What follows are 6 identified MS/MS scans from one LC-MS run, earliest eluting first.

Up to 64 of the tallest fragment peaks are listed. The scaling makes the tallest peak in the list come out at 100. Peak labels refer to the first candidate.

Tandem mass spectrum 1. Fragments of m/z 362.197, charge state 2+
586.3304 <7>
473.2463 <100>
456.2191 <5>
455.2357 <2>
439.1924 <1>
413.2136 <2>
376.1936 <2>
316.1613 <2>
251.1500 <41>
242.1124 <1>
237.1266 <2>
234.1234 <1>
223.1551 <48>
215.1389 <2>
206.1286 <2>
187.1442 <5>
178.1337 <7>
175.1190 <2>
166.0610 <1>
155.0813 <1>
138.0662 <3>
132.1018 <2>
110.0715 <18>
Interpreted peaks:
mz,ion
175.1190,y(1)
376.1936,y(4)
473.2463,y(5)
237.1266,y(5)^2+
586.3304,y(6)
251.1500,b(2)
455.2357,y(5)-H2O
456.2191,y(5)-NH3
223.1551,a(2)
155.0813,internal-PG
242.1124,internal-PGS
110.0715,imm H
Candidates, best first:
* HLPGSGR | confident
Calculated mass: 722.3824 Da
Protein: Gamma-glutamylaminecyclotransferase (GGACT, Q9BVM4)
Taxon: Homo sapiens

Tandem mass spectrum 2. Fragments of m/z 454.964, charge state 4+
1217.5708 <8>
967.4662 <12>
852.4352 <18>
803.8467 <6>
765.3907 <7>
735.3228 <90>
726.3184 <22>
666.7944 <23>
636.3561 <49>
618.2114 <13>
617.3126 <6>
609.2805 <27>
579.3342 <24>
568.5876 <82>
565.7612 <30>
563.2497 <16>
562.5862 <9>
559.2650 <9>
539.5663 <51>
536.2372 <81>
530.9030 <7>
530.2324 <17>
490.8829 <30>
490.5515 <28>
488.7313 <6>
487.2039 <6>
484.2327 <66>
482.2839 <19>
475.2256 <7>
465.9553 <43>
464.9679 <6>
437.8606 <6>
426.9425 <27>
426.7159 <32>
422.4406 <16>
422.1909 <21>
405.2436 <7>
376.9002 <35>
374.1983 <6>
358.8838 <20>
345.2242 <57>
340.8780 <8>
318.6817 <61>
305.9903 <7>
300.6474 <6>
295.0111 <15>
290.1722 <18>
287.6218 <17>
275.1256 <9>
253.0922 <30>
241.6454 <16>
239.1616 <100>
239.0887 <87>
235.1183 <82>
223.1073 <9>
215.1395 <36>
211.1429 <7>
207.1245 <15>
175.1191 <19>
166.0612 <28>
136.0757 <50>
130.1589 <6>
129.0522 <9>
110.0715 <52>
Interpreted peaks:
mz,ion
175.1191,y(1)
345.2242,y(3)
482.2839,y(4)
241.6454,y(4)^2+
579.3342,y(5)
290.1722,y(5)^2+
636.3561,y(6)
318.6817,y(6)^2+
765.3907,y(7)
852.4352,y(8)
426.7159,y(8)^2+
967.4662,y(9)
484.2327,y(9)^2+
565.7612,y(10)^2+
609.2805,y(11)^2+
666.7944,y(12)^2+
735.3228,y(13)^2+
490.5515,y(13)^3+
803.8467,y(14)^2+
536.2372,y(14)^3+
568.5876,y(15)^3+
211.1429,b(2)
300.6474,b(5)^2+
374.1983,y(7)-H2O^2+
475.2256,y(9)-H2O^2+
726.3184,y(13)-H2O^2+
207.1245,internal-PH-CO
235.1183,internal-PH
253.0922,internal-HD
275.1256,internal-HH
487.2039,internal-PHHD
110.0715,imm H
136.0757,imm Y
490.8829,y(13)^3+ 13C
Candidates, best first:
* LPHHDSYDSEGPHGLR | confident
Calculated mass: 1815.8289 Da
Protein: Gamma-glutamylaminecyclotransferase (GGACT, Q9BVM4)
Taxon: Homo sapiens

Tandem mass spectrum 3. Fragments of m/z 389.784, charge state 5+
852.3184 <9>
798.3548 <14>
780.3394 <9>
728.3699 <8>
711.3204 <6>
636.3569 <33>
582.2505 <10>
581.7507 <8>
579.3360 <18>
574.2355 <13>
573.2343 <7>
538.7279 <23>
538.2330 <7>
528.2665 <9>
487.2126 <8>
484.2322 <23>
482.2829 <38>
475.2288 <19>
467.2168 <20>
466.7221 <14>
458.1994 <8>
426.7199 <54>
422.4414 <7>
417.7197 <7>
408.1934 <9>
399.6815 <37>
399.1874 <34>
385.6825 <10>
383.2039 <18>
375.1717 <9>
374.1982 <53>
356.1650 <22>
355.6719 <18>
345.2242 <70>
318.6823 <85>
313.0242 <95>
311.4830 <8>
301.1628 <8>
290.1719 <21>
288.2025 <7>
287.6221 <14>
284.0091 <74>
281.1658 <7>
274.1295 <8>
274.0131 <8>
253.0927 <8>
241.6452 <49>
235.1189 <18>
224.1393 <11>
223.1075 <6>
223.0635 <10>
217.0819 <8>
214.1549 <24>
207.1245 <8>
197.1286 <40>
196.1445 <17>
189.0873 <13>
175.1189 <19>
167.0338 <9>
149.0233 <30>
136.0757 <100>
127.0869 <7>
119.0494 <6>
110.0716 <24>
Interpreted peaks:
mz,ion
175.1189,y(1)
288.2025,y(2)
345.2242,y(3)
482.2829,y(4)
241.6452,y(4)^2+
579.3360,y(5)
290.1719,y(5)^2+
636.3569,y(6)
318.6823,y(6)^2+
383.2039,y(7)^2+
426.7199,y(8)^2+
484.2322,y(9)^2+
408.1934,b(7)^2+
374.1982,y(7)-H2O^2+
475.2288,y(9)-H2O^2+
224.1393,b(2)-H2O
711.3204,b(6)-NH3
355.6719,b(6)-H2O^2+
356.1650,b(6)-NH3^2+
798.3548,b(7)-NH3
399.1874,b(7)-H2O^2+
399.6815,b(7)-NH3^2+
538.2330,b(9)-H2O^2+
538.7279,b(9)-NH3^2+
581.7507,b(10)-H2O^2+
214.1549,a(2)
189.0873,internal-SE-CO
207.1245,internal-PH-CO
217.0819,internal-SE
235.1189,internal-PH
253.0927,internal-HD
574.2355,internal-PHHDS
110.0716,imm H
136.0757,imm Y
582.2505,b(10)-H2O^2+ 13C
Candidates, best first:
* QLPHHDSYDSEGPHGLR | confident
Calculated mass: 1943.8874 Da
Protein: Gamma-glutamylaminecyclotransferase (GGACT, Q9BVM4)
Taxon: Homo sapiens

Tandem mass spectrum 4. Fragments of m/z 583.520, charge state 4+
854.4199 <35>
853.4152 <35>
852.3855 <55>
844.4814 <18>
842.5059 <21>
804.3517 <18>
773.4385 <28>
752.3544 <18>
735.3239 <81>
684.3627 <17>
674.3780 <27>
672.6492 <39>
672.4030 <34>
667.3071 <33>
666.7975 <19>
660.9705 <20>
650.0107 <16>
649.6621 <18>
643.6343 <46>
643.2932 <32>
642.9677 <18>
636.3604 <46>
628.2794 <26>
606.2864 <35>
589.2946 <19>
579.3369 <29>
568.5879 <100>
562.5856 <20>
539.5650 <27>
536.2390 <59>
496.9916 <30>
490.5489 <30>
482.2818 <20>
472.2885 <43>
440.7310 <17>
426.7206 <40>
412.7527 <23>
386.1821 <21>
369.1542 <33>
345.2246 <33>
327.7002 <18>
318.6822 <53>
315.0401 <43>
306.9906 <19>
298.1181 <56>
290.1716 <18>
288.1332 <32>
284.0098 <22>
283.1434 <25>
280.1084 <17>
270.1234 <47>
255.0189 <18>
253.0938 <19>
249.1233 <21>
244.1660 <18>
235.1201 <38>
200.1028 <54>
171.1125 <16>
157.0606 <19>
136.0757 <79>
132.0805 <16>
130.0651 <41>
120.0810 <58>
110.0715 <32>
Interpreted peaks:
mz,ion
345.2246,y(3)
482.2818,y(4)
579.3369,y(5)
290.1716,y(5)^2+
636.3604,y(6)
318.6822,y(6)^2+
426.7206,y(8)^2+
666.7975,y(12)^2+
735.3239,y(13)^2+
490.5489,y(13)^3+
536.2390,y(14)^3+
852.3855,y(15)^2+
568.5879,y(15)^3+
606.2864,y(16)^3+
672.6492,y(18)^3+
298.1181,b(2)-H2O
369.1542,b(3)-H2O
288.1332,a(2)
171.1125,internal-GL
200.1028,internal-AQ
235.1201,internal-PH
253.0938,internal-HD
386.1821,internal-WAQ
110.0715,imm H
136.0757,imm Y
Candidates, best first:
* EWAQLPHHDSYDSEGPHGLR | confident
Calculated mass: 2330.0465 Da
Protein: Gamma-glutamylaminecyclotransferase (GGACT, Q9BVM4)
Taxon: Homo sapiens

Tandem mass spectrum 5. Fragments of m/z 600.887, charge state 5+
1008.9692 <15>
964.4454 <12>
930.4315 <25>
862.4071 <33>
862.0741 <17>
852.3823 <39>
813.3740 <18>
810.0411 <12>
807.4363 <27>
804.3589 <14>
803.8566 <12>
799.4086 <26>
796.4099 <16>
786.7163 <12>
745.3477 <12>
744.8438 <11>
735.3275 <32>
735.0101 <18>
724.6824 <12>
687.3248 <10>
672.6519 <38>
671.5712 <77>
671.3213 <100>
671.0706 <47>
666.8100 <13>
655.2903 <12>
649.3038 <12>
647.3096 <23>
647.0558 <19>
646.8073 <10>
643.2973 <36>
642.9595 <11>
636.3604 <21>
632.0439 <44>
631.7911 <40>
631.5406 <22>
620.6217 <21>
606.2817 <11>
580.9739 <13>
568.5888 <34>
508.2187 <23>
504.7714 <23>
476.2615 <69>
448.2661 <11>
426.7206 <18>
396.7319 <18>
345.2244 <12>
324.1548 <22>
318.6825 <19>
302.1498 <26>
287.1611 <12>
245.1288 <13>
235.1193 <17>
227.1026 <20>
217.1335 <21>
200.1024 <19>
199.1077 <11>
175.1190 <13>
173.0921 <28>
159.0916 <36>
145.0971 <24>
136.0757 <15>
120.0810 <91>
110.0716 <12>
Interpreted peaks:
mz,ion
175.1190,y(1)
345.2244,y(3)
636.3604,y(6)
318.6825,y(6)^2+
426.7206,y(8)^2+
735.3275,y(13)^2+
803.8566,y(14)^2+
852.3823,y(15)^2+
568.5888,y(15)^3+
606.2817,y(16)^3+
672.6519,y(18)^3+
810.0411,y(21)^3+
476.2615,b(4)
287.1611,b(5)^2+
799.4086,b(7)
964.4454,y(17)-NH3^2+
1008.9692,b(17)-NH3^2+
448.2661,a(4)
324.1548,internal-PPE
110.0716,imm H
120.0810,imm F
136.0757,imm Y
159.0916,imm W
804.3589,y(14)^2+ 13C
Candidates, best first:
* RATFPPEWAQLPHHDSYDSEGPHGLR | fairly confident
Calculated mass: 2999.4063 Da
Protein: Gamma-glutamylaminecyclotransferase (GGACT, Q9BVM4)
Taxon: Homo sapiens

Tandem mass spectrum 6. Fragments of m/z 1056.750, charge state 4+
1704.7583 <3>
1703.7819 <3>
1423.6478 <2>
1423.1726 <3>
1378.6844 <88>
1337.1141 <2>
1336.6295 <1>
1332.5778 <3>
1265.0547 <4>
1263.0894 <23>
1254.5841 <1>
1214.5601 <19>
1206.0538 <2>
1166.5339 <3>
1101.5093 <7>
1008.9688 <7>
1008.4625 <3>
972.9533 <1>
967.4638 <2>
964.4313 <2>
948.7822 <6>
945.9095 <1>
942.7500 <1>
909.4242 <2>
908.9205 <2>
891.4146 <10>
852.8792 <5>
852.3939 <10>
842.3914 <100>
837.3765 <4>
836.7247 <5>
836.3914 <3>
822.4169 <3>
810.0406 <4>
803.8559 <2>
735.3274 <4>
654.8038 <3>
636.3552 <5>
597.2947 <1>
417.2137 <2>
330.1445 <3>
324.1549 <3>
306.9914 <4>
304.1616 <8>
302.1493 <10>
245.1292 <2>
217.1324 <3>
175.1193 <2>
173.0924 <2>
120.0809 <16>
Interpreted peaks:
mz,ion
175.1193,y(1)
636.3552,y(6)
967.4638,y(9)
1332.5778,y(12)
735.3274,y(13)^2+
803.8559,y(14)^2+
1703.7819,y(15)
852.3939,y(15)^2+
908.9205,y(16)^2+
972.9533,y(17)^2+
1008.4625,y(18)^2+
1101.5093,y(19)^2+
1214.5601,y(21)^2+
810.0406,y(21)^3+
1263.0894,y(22)^2+
842.3914,y(22)^3+
1336.6295,y(23)^2+
891.4146,y(23)^3+
948.7822,y(25)^3+
964.4313,y(17)-NH3^2+
1206.0538,y(21)-NH3^2+
1254.5841,y(22)-NH3^2+
173.0924,internal-TA
217.1324,internal-FP-CO
245.1292,internal-FP
324.1549,internal-PPE
417.2137,internal-ATFP
120.0809,imm F
909.4242,y(16)^2+ 13C
1008.9688,y(18)^2+ 13C
Candidates, best first:
* APTAVQC[+57.0215]FVYSRATFPPEWAQLPHHDSYDSEGPHGLR | fairly confident
Calculated mass: 4222.9708 Da
Protein: Gamma-glutamylaminecyclotransferase (GGACT, Q9BVM4)
Taxon: Homo sapiens

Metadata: The sample derives from Homo sapiens. Precursors were fragmented using HCD.